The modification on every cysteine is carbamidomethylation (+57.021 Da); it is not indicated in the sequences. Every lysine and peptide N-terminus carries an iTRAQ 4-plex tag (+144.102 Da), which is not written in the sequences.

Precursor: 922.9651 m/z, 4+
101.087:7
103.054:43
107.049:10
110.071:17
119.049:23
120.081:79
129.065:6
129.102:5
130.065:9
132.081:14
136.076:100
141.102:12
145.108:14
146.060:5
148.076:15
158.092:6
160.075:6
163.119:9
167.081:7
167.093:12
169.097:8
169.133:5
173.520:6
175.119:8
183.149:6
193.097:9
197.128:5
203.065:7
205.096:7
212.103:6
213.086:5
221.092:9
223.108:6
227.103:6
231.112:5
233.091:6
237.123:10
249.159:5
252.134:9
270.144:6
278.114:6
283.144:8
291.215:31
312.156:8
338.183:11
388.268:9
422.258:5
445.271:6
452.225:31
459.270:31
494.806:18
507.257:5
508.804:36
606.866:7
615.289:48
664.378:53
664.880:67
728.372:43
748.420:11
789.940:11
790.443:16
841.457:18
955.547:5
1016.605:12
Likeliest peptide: unassigned

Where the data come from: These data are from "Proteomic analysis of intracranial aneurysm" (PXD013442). Organism of origin: Homo sapiens. The study examines the proteomic basis of intracranial aneurysm formation, rupture and subsequent cerebral vasospasm. Pooled brain vessel tissue and serum from three patient subgroups with intracranial aneurysm and a control group without cerebrovascular disorder were compared by iTRAQ labelling, with each run holding all four groups. Sample details: material: brain vessel tissue; groups in itraq mix: control and three intracranial aneurysm subgroups (pooled). Cleavage enzyme: trypsin. The spectra come from LTQ Orbitrap, and fragmentation was by HCD.